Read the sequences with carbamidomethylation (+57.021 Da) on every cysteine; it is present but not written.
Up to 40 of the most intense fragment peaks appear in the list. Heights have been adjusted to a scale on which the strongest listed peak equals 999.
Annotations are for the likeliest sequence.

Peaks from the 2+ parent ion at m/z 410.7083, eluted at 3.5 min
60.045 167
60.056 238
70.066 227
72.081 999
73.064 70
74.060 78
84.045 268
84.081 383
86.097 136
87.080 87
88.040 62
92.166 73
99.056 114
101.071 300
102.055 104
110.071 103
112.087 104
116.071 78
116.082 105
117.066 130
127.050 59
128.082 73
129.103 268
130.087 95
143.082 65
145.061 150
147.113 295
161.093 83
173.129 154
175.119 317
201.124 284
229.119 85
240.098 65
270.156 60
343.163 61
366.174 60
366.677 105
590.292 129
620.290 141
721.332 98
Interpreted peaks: 72.081 Imm-V | 74.060 Imm-T | 84.045 Imm-E-H2O | 84.081 Imm-K-NH3 | 88.040 Imm-D | 101.071 Imm-Q | 102.055 Imm-E | 129.103 y1-H2O+ | 130.087 y1-NH3+ | 147.113 y1+ | 173.129 a2+ | 201.124 b2+ | 620.290 y5+ | 721.332 y6+
Sequences that fit:
1. VTTDQEK, probability 0.80
Neutral mass: 819.402 Da

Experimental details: The material is from Mus musculus. Proteolysis: trypsin. Run on Q Exactive, fragmented with HCD.